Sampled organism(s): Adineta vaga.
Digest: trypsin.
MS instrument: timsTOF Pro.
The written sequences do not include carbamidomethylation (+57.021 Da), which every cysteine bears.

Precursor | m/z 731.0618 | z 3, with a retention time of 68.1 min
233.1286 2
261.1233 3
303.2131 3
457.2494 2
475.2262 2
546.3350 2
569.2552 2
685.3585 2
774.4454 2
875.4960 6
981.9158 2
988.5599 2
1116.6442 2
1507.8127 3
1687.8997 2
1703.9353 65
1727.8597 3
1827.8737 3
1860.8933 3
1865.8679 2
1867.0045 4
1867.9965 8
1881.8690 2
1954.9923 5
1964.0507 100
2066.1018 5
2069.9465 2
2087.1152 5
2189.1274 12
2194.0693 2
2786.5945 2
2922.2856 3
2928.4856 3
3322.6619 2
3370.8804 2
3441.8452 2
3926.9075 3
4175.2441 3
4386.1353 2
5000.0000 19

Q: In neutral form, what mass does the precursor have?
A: 2190.164 Da, which is the difference m/z − 1.00728 multiplied by 3.

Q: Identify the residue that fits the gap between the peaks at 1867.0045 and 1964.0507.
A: The step is 97.0462; proline (P) has residue mass 97.0528 and matches it.

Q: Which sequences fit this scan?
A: NLPYPVDIYQLTIDKDKR (very strong)

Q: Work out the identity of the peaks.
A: y2 303.2131 | y4 546.3350 | y6 774.4454 | y7 875.4960 | y9 1116.6442 | y12 1507.8127 | y14 1703.9353 | y15 1867.0045 | y16 1964.0507 | int PY-CO 233.1286 | int PY 261.1233 | int PYPVDI 685.3585 | y15 13C 1867.9965

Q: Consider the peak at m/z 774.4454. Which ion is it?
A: m/z 774.4454: y6, the last 6 residues (IDKDKR), charge 1+.

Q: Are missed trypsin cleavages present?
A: 2, on the C-terminal side of K15 and K17.

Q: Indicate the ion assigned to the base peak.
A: The ion observed at m/z 1964.0507 is y16. It represents the last 16 residues (PYPVDIYQLTIDKDKR), charge 1+.